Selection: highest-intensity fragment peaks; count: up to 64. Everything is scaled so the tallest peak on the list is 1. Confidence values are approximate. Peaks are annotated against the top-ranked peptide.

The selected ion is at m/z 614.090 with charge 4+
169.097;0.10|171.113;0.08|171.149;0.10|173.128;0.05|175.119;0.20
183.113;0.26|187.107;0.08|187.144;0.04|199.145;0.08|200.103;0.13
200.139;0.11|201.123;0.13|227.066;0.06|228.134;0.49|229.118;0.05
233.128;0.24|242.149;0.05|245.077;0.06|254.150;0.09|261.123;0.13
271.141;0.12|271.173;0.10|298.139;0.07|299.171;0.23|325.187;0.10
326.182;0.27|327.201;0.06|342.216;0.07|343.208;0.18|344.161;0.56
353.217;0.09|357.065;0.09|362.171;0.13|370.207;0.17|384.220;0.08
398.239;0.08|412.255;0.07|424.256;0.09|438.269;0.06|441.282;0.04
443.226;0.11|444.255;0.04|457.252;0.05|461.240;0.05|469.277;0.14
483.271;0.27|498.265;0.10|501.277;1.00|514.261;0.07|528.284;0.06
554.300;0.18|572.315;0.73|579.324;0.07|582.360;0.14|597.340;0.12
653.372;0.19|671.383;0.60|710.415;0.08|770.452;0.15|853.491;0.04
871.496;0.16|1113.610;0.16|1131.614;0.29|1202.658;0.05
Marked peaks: 175.119 -> y1, 343.208 -> y3, 444.255 -> y4, 501.277 -> y5, 572.315 -> y6, 671.383 -> y7, 770.452 -> y8, 871.496 -> y9, 1131.614 -> y11, 1202.658 -> y12, 1113.610 -> y23^2, 228.134 -> b3, 327.201 -> b4, 398.239 -> b5, 469.277 -> b6, 597.340 -> b8, 710.415 -> b9, 326.182 -> y3-NH3, 483.271 -> y5-H2O, 554.300 -> y6-H2O, 653.372 -> y7-H2O, 853.491 -> y9-H2O, 579.324 -> b8-H2O, 200.139 -> a3, 441.282 -> a6, 169.097 -> int(AP), 171.113 -> int(AV), 171.149 -> int(VV-CO), 173.128 -> int(TV-CO), 183.113 -> int(TV-H2O), 199.145 -> int(VV), 200.103 -> int(AAG), 201.123 -> int(TV), 227.066 -> int(ED-H2O), 229.118 -> int(VE), 233.128 -> int(PY-CO), 242.149 -> int(VAA), 245.077 -> int(ED), 261.123 -> int(PY), 271.141 -> int(AAGA), 299.171 -> int(VAAG), 344.161 -> int(PYT-H2O), 362.171 -> int(PYT), 461.240 -> int(PYTV)
Assignment: GAVVAAGAIVVEDVAPYTVVAGTPAR
Confidence in the match: firm, 99%
Modified residues: none
Molecular formula: C110H181N29O34
Calculated mass: 2452.3326 Da
Explained intensity: 83%
Backbone bonds with an ion: 16 of 25
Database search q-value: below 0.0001
Protein: 2,3,4,5-tetrahydropyridine-2,6-dicarboxylate N-acetyltransferase (dapD, A0A0B6AS09)
Position in protein: 189-214

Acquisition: The origin of the sample is Priestia megaterium NBRC 15308 = ATCC 14581. Conditions of this sample: strain: NBRC 15308 (ATCC 14581). The digestion used trypsin. Analysis was carried out on Q Exactive.